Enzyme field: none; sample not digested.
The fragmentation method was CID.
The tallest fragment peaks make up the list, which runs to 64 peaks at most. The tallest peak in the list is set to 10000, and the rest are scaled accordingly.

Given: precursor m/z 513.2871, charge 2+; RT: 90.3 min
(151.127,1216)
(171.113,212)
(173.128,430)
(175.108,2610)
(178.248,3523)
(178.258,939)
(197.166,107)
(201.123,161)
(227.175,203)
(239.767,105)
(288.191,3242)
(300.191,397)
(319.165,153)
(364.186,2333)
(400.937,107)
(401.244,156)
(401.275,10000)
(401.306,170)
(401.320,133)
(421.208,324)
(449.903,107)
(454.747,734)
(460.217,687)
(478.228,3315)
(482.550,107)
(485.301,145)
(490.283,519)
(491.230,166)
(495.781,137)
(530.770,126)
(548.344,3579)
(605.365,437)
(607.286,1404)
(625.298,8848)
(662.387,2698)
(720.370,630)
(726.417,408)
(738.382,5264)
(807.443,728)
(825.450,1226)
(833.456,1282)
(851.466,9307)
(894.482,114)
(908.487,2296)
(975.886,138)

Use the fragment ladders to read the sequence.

The precursor's neutral mass is 1024.560 Da, given m/z 513.2871 and charge 2+.

y-ion series, C-terminus onward, starting at 19.018 (water plus a proton):
y? 175.108: +156.090 = maybe R, or G + V; order not shown
y? 288.191: +113.083 = L/I
y? 401.275: +113.084 = L/I
y? 548.344: +147.069 = F
y? 605.365: +57.021 = G
y? 662.387: +57.022 = G
y? 825.450: +163.063 = Y
Taking the last y ion from MH+ leaves 200.12 = maybe L/I + S, or T + V; order not shown

b ladder (N-terminus first), start = proton (1.007):
b2 201.123: +200.116 = maybe L/I + S, or T + V; order not shown
b3 364.186: +163.063 = Y
b4 421.208: +57.022 = G
b5 478.228: +57.020 = G
b6 625.298: +147.070 = F
b7 738.382: +113.084 = L/I
b8 851.466: +113.084 = L/I
b9 908.487: +57.021 = G
Step from the final b ion to the whole peptide (MH+ - H2O): 99.07 = V

These singly charged ions give only part of the sequence: <gap 200.116>YGGFLLGV. Leu and Ile weigh the same, so both are written L.

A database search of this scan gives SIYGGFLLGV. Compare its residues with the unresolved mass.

Gap 200.116 -> SI (200.116)
The peptide's calculated mass is 1024.559 Da.

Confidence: very strong, 99%
Peak annotations: 175.108 [y2]; 288.191 [y3]; 401.275 [y4]; 548.344 [y5]; 605.365 [y6]; 662.387 [y7]; 825.450 [y8]; 201.123 [b2]; 364.186 [b3]; 421.208 [b4]; 478.228 [b5]; 625.298 [b6]; 738.382 [b7]; 851.466 [b8]; 908.487 [b9]; 460.217 [b5-H2O]; 607.286 [b6-H2O]; 720.370 [b7-H2O]; 833.456 [b8-H2O]; 173.128 [a2]; 171.113 [LG internal]; 227.175 [LL internal]